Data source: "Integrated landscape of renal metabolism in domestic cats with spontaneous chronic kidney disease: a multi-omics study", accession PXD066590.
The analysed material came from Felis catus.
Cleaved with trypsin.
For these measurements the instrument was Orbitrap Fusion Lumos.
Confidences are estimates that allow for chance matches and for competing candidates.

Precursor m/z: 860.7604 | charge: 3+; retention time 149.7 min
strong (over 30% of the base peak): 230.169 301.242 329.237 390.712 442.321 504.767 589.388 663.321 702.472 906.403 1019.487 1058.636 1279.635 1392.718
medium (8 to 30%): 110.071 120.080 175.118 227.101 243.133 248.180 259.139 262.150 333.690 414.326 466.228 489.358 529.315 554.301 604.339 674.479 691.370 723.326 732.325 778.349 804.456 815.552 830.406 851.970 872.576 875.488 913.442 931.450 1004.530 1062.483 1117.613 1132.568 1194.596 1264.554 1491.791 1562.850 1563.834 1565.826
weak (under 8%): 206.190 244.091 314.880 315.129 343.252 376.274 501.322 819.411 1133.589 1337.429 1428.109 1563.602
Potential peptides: {"[TMT6plex]-VEEQDTMSDQALEALSASLGTR": "near certain, 99%"}
PTMs: a TMT 6/10/11-plex tag on the N-terminus | Formula: C103[13C]4H179N28[15N]O42S | Precursor mass error: +0.2 ppm | Share of listed intensity explained: 30% | Observed mass: 2579.259 Da | Order not shown by the fragments: E2-D5, S8-D9, Q10-A11, A17-T21
Peaks accounted for: 175.118: y1 | 230.169: tag ion | 259.139: y2-17 | 301.242: a1 | 315.129: int. DQA | 329.237: b1 | 604.339: y6 | 691.370: y7 | 804.456: y8 | 830.406: b5 | 875.488: y9 | 913.442: b6-18 | 931.450: b6 | 1004.530: y10 | 1062.483: b7 | 1117.613: y11 | 1264.554: b9